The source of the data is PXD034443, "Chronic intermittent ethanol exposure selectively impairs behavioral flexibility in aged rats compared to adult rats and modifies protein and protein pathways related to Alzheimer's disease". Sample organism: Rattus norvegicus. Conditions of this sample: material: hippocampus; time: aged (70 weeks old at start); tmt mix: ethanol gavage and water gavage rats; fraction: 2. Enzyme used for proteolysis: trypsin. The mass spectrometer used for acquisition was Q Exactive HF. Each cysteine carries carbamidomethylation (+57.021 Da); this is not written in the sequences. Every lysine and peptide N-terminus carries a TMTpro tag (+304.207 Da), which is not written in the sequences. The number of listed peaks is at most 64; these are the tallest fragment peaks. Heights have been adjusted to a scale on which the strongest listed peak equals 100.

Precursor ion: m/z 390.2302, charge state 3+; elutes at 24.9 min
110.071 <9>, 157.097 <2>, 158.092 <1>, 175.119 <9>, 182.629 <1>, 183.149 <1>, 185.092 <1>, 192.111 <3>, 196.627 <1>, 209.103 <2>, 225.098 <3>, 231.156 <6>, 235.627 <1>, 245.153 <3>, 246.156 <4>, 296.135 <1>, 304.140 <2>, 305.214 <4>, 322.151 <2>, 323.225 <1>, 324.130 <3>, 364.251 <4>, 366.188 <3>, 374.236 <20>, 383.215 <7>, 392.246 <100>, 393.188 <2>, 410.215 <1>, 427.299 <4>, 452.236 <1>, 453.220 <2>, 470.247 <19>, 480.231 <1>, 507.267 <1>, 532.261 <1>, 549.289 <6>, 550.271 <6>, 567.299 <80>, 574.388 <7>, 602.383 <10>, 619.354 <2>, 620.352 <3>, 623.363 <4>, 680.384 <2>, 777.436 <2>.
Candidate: SPLPSHAR (prob. 99%)
Modified residues: only the fixed ones | Elemental formula: C45[13C]7H86N14[15N]2O14 | Monoisotopic mass: 1167.6685 Da | Precursor mass error: +0.2 ppm | Intensity explained: 85% | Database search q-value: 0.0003 | Taxon: Rattus norvegicus | Observed mass: 1167.669 Da
Peak assignments:
- 175.12: y1 +R
- 246.16: y2 +A
- 383.22: y3 +H
- 192.11: y3 2+
- 470.25: y4 +S
- 235.63: y4 2+
- 567.30: y5 +P
- 680.38: y6 +L
- 777.44: y7 +P
- 392.25: b1 +S
- 602.38: b3 +PL
- 158.09: y1-NH3
- 366.19: y3-NH3
- 452.24: y4-H2O
- 453.22: y4-NH3
- 549.29: y5-H2O
- 550.27: y5-NH3
- 364.25: a1
- 574.39: a3
- 157.10: int PS-CO
- 185.09: int PS
- 209.10: int HA
- 225.10: int SH
- 296.14: int SHA
- 304.14: int PSH-H2O
- 322.15: int PSH
- 393.19: int PSHA
- 110.07: Imm-H
- 305.21: tag ion